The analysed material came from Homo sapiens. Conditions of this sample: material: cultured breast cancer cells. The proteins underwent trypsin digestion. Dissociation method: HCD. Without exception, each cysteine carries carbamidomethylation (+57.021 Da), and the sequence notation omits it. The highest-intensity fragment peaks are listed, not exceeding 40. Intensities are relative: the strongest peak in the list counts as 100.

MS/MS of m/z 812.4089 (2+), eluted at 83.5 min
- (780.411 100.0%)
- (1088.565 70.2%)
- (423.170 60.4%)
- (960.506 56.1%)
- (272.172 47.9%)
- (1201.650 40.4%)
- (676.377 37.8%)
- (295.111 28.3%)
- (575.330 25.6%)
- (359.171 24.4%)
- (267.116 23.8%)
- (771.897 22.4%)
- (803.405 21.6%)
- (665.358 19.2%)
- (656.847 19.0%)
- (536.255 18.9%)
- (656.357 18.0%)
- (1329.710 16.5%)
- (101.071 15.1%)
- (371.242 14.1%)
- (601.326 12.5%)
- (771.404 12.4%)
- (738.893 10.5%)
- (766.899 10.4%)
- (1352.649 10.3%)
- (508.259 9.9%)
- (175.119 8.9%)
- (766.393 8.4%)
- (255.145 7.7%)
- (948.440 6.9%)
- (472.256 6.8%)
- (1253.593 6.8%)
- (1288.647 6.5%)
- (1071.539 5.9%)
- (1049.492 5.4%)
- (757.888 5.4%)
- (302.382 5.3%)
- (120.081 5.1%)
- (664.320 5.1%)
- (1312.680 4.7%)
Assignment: M[Oxidation]FQIQFHTGFVPR (prob. 99%)
PTMs: oxidation on M1; Chemical formula: C76H110N20O18S; Calculated monoisotopic mass: 1622.8028 Da; Precursor error: +0.3 ppm; Matched intensity: 91%; Bond coverage: 10 of 12; From protein: Cyclin-G-associated kinase (GAK, O14976); Residues: 664-676; Protein's organism: Homo sapiens; Neutral mass: 1622.803 Da; Residues whose order the peaks leave open: F6-H7, G9-F10
Marked peaks: {"101.071": "immonium Q", "120.081": "immonium F", "175.119": "y1", "255.145": "y2-NH3", "267.116": "a2", "272.172": "y2", "295.111": "b2", "359.171": "b3-CH4SO", "371.242": "y3", "423.170": "b3", "472.256": "b4-CH4SO", "508.259": "a4", "536.255": "b4", "575.330": "y5", "601.326": "y10++", "656.357": "y11-H2O++", "656.847": "y11-NH3++", "664.320": "b5", "665.358": "y11++", "676.377": "y6", "738.893": "y12++", "780.411": "precursor-CH4SO++", "803.405": "precursor-H2O++", "948.440": "b7", "960.506": "y8", "1049.492": "b8", "1071.539": "y9-NH3", "1088.565": "y9", "1201.650": "y10", "1288.647": "b11-CH4SO", "1312.680": "y11-NH3", "1329.710": "y11", "1352.649": "b11"}